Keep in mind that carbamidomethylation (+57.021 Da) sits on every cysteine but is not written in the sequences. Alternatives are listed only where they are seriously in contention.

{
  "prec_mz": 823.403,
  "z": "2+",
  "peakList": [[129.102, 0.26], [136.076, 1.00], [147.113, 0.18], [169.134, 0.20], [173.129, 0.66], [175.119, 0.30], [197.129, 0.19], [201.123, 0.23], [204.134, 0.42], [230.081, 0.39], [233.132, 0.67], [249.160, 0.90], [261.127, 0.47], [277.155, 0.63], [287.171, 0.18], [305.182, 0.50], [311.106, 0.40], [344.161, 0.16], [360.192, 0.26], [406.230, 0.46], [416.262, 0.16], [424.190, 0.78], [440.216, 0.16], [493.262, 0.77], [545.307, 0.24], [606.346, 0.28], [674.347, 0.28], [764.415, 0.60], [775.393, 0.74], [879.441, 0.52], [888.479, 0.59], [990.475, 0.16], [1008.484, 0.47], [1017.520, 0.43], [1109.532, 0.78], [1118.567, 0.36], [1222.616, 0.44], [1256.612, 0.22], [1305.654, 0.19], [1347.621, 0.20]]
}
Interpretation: LYM(+15.99)LTEDGTLSTTGK [firm]
Modifications: oxidation on M3 | Formula: C70H116N16O27S | Calculated monoisotopic mass: 1644.7917 Da | From protein: Citrate transport protein (LOC118274561, A0A2H1V868) | Position in protein: 117-131 | Protein's organism: Spodoptera frugiperda | Order not shown by the fragments: L1-Y2, G8-T9
Peaks accounted for: 136.076 -> imm Y; 249.160 -> a2; 1109.532 -> y11; 424.190 -> b3; 493.262 -> y5; 233.132 -> int. M(+15.99)L-CO; 173.129 -> int. LS-CO; 277.155 -> b2; 764.415 -> y8; 879.441 -> y9; 305.182 -> y3; 261.127 -> int. M(+15.99)L; 1008.484 -> y10; 406.230 -> y4; 1222.616 -> y12; 204.134 -> y2; 311.106 -> int. YM(+15.99); 606.346 -> y6; 129.102 -> y1-H2O; 360.192 -> b3-CH4SO; 201.123 -> int. LS; 1305.654 -> y13-CH4SO; 287.171 -> y3-H2O; 147.113 -> y1; 990.475 -> y10-H2O

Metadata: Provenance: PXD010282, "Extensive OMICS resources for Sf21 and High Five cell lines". Species in the dataset: Spodoptera frugiperda and Trichoplusia ni. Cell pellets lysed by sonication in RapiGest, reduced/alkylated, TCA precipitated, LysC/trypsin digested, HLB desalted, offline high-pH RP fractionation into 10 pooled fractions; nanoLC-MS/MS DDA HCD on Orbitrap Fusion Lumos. Sample details: strain: Sf21; material: cells; extract: tryptic peptides, high pH reversed-phase prefractionated; method: MaxQuant Andromeda peak list, HCD FTMS. Digestion protease: trypsin. These are deconvoluted peaks, so an ion of higher charge, the precursor included, can appear at its 1+ m/z.